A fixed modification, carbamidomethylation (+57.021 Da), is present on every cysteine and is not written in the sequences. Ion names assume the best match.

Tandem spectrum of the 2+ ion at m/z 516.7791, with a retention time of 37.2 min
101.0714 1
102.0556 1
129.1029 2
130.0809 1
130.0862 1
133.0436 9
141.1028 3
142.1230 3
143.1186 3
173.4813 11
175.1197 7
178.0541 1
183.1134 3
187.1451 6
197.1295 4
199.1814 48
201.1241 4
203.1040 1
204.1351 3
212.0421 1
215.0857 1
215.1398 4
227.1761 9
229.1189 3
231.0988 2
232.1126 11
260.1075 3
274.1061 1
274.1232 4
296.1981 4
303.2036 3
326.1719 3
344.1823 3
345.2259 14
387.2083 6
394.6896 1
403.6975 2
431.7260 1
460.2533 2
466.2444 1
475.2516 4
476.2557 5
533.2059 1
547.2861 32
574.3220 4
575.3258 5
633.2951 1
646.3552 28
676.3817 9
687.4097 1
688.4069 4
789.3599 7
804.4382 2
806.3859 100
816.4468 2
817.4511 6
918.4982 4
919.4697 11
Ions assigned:
ion	m/z
y1	175.1197
y3	345.2259
y4	460.2533
y5	547.2861
y6	646.3552
y7	806.3859
y7^2+	403.6975
y8	919.4697
b2	227.1761
b3	387.2083
y7-NH3	789.3599
y7-H2O^2+	394.6896
a2	199.1814
internal CV-CO	232.1126
internal CV	260.1075
internal SDA	274.1061
internal IC	274.1232
imm(C(cam))	133.0436
ID: IICVSDAVR 0.99
Mods: only the fixed ones; Molecular formula: C43H77N13O14S; Calculated mass: 1031.5434 Da; Precursor error: +0.3 ppm; Intensity explained: 70%; From protein: Glycosyl transferase, group 1 family protein (DVU_2635, Q728G8); Protein's organism: Nitratidesulfovibrio vulgaris; Neutral mass: 1031.544 Da
Likely also present: LTELVGDVGK, 2+, precursor 515.79. Ions: y2 204.1351, b2 215.1398, y3 303.2036, b3 344.1823, y5 475.2516, y6 574.3220, y7 687.4097, y8 816.4468

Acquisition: Sample species: Nitratidesulfovibrio vulgaris str. Hildenborough. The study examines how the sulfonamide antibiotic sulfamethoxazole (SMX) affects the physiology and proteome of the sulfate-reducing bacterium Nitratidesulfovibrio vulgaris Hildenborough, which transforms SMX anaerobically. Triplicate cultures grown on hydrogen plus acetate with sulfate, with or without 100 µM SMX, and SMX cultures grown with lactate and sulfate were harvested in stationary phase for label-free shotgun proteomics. Enzyme used for proteolysis: trypsin. Note that the data were acquired on Orbitrap Fusion with HCD fragmentation.